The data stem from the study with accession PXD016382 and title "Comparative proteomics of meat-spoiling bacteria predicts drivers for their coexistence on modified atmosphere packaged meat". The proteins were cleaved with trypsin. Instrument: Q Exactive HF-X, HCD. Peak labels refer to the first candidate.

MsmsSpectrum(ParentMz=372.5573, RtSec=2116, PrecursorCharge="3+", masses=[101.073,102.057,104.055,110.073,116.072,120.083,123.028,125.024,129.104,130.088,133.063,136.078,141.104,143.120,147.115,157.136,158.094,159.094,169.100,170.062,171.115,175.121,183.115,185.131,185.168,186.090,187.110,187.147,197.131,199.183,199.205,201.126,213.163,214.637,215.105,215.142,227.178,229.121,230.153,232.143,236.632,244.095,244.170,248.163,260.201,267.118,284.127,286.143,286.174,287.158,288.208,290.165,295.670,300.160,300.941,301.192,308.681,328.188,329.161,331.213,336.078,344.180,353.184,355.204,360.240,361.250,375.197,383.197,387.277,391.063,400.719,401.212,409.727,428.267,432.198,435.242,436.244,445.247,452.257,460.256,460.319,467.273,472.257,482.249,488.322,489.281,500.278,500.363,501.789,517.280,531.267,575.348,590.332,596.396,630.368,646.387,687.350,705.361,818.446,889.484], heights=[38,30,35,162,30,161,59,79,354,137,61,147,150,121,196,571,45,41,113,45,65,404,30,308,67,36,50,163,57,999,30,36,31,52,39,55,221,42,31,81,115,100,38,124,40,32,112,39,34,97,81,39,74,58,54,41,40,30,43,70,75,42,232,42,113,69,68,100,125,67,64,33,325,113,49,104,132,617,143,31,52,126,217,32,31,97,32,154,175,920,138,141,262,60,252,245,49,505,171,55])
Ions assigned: 175.121 [y1 +R], 232.143 [y2 +G], 360.240 [y3 +K], 489.281 [y4 +E], 590.332 [y5 +T], 295.670 [y5^2], 705.361 [y6 +D], 353.184 [y6^2], 818.446 [y7 +L], 409.727 [y7^2], 889.484 [y8 +A], 445.247 [y8^2], 501.789 [y9^2 +L], 227.178 [b2 +IL], 158.094 [y1-17], 472.257 [y4-17], 236.632 [y4-17^2], 287.158 [y5-17^2], 687.350 [y6-18], 344.180 [y6-18^2], 400.719 [y7-18^2], 401.212 [y7-17^2], 436.244 [y8-18^2], 199.183 [a2], 300.160 [int. ALD], 102.057 [E immonium]
Leading candidate: ILALDTEKGR [99%]
Modifications: none
Intensity explained: 40%
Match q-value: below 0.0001
From protein: 30S ribosomal protein S1 (rpsA, A0AB35G0T7)
Taxon: Leuconostoc gelidum